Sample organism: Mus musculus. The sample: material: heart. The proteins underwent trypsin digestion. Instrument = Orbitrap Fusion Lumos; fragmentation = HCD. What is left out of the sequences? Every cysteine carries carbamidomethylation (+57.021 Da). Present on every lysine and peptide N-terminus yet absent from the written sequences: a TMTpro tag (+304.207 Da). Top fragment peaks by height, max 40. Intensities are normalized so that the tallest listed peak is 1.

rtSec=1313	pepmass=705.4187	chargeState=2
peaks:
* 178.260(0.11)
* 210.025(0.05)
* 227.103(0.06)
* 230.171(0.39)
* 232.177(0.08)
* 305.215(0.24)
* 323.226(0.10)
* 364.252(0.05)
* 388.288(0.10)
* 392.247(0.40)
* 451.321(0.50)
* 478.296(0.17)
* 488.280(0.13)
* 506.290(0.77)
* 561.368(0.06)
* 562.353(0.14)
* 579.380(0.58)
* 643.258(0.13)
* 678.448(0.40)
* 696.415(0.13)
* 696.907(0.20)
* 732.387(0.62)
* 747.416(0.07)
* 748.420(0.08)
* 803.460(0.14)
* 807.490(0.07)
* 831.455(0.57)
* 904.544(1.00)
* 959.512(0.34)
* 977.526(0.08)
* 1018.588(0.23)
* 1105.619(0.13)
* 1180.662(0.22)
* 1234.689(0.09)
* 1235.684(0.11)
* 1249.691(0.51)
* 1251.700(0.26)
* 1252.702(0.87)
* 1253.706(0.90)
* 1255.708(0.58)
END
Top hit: SNPEVQK
Confidence in the match: confident, 99%
Calculated mass: 1408.8171 Da
Error: +4.1 ppm
Explained intensity: 58%
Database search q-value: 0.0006
Protein match: Kelch-like protein 41 (Klhl41, A2AUC9)
Precursor neutral mass: 1408.823 Da
Order not fixed by the main ion series: none
Peak identities: internal-PE at 227.103 | cleaved tag at 305.215 | a1 at 364.252 | b1 at 392.247 | y1 at 451.321 | a2 at 478.296 | b2-18 at 488.280 | b2 at 506.290 | y2-18 at 561.368 | y2-17 at 562.353 | y2 at 579.380 | y3 at 678.448 | parent-18^2 at 696.415 | parent-17^2 at 696.907 | b4 at 732.387 | a5 at 803.460 | y4 at 807.490 | b5 at 831.455 | y5 at 904.544 | b6 at 959.512 | y6 at 1018.588